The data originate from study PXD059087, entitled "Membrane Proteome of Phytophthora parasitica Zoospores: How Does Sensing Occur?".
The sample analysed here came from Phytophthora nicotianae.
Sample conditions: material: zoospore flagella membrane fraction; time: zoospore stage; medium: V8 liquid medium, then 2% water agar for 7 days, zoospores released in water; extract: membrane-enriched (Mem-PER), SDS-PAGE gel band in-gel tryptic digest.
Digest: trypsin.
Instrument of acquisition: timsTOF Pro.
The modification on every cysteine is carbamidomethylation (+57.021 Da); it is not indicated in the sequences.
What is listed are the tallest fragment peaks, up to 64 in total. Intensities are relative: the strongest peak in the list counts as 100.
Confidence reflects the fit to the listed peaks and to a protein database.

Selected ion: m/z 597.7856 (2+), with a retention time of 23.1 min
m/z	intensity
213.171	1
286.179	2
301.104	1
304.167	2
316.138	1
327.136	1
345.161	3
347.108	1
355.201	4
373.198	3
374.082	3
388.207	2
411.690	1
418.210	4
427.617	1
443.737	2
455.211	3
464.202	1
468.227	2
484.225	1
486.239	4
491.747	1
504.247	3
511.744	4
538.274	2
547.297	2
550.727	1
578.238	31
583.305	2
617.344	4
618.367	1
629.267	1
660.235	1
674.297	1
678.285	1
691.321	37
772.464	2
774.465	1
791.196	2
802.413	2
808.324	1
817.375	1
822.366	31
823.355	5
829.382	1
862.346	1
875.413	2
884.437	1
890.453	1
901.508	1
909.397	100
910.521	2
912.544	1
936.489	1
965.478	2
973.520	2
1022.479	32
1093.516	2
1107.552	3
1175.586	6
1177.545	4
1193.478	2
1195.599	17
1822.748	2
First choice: TAISMLCDAGR (high, 99%)
PTMs: only the fixed ones; Molecular formula: C47H83N15O17S2; Theoretical neutral mass: 1193.5533 Da; Intensity explained: 71%; Backbone bonds with an ion: 7 of 10; Measured neutral mass: 1193.557 Da; Order not fixed by the main ion series: D8-R11
Assigned peaks:
b3 286.179
b4-H2O 355.201
y7^2 411.690
y4 418.210
b5-H2O 486.239
b5 504.247
y9^2 511.744
y5 578.238
b6 617.344
y6-NH3 674.297
y6 691.321
y7 822.366
y8 909.397
y9 1022.479
y10 1093.516